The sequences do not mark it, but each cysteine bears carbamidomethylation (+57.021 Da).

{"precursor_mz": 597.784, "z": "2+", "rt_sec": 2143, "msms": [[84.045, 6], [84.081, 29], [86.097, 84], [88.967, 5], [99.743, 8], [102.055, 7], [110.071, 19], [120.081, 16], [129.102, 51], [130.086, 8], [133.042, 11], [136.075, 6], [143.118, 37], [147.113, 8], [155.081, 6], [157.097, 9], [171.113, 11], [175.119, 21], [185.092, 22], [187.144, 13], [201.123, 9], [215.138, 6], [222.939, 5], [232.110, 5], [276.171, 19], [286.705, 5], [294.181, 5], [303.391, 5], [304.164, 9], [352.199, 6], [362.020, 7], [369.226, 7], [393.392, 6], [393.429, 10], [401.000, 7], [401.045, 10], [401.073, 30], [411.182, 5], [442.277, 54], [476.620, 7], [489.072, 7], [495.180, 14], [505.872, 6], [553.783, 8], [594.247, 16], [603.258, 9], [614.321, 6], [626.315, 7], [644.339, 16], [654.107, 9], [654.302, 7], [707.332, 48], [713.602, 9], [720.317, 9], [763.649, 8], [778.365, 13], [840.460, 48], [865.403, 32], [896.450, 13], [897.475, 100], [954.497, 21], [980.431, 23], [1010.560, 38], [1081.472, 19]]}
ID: LTDSALVCCR
P(correct): 0.99
PTMs: only the fixed ones; Calculated mass: 1193.5533 Da; Explained intensity: 28%; Bonds covered: 8 of 9; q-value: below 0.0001; Stretches of unproven order: none
Explained peaks:
86.097 Imm-L/I
133.042 Imm-C(cam)
175.119 y1
187.144 a2
215.138 b2
495.180 y3
594.247 y4
707.332 y5
778.365 y6
865.403 y7
980.431 y8
1081.472 y9
Probable co-eluting peptide: SPLGPVTSSPPR, charge 2, m/z 597.83; its peaks: b2 185.092, y3 369.226, y6 644.339, y8 840.460, y9 897.475, y10 1010.560

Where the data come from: The specimen is from Schistosoma mansoni. Recorded for this sample: material: esophageal fragment of adult worm; time: adult, 45 days after mouse infection. The protease used was trypsin. The spectra were recorded on Q Exactive HF.